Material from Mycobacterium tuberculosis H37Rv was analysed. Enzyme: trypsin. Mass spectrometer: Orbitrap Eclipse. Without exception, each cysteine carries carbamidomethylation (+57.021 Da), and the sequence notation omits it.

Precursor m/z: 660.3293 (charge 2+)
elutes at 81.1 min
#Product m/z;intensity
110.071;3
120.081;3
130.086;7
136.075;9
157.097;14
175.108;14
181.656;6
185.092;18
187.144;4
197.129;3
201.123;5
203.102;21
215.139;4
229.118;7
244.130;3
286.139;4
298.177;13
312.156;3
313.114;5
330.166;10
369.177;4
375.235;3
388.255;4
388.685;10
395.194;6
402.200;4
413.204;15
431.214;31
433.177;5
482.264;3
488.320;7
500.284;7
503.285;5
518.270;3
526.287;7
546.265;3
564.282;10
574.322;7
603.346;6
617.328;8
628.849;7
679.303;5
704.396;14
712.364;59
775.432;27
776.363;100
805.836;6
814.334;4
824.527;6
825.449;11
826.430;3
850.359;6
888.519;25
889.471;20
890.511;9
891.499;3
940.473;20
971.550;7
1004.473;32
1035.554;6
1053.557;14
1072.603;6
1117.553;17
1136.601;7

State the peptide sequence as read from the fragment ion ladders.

Neutral precursor mass: 1318.644 Da, from m/z 660.3293 at charge 2+.

y ladder, read from the C-terminal end, beginning with water plus a proton (19.018):
y? 564.282: +545.264 = an unread stretch
y? 679.303: +115.021 = D
y? 776.363: +97.060 = P
y? 1004.473: +228.110 = a gap that fits D + L/I, or E + V, or M + P (order open)
y? 1117.553: +113.080 = L/I
Intact peptide (MH+) less the final y ion: 202.10 = perhaps T + T

b ions: N-terminus first, starting mass one proton (1.007):
b2 203.102: +202.095 = a gap that fits A + M, or T + T (order open)
b4 431.214: +228.112 = a gap that fits D + L/I, or E + V, or M + P (order open)

From b 431.214, y 1004.473 and the neutral mass: 115.03 = D
From b 431.214, y 776.363 and the neutral mass: 113.08 = L/I

Result: [202.095 Da]LDLPD[545.264 Da], incomplete where a mass is shown. I and L are not distinguished.

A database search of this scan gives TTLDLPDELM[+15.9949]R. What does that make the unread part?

Gap 202.095 -> TT (202.095)
Gap 545.264 -> ELM[+15.9949]R (545.263)
Whole peptide: calculated 1318.644 Da, measured 1318.644.

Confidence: 0.99
Peaks accounted for: y4 = 564.282; y5 = 679.303; y6 = 776.363; y6^2 = 388.685; y8 = 1004.473; y9 = 1117.553; b2 = 203.102; b4 = 431.214; y4-64 = 500.284; y4-18 = 546.265; y6-64 = 712.364; y7-64 = 825.449; y8-64 = 940.473; y9-64 = 1053.557; b2-18 = 185.092; b3-18 = 298.177; b4-18 = 413.204; b5-18 = 526.287; a2 = 175.108; int TL-28 = 187.144; int TL-18 = 197.129; int LD-28 = 201.123; int TL = 215.139; int LD = 229.118; int TLD-18 = 312.156; int TLD = 330.166
Likely interfering peptide: SPTM[+15.9949]LATDLSLR (2+, m/z 660.85): b3 = 286.139; y3 = 375.235; b4 = 433.177; y4 = 488.320; y5 = 603.346; y6 = 704.396; y7 = 775.432; y8 = 888.519; y9 = 1035.554; y10 = 1136.601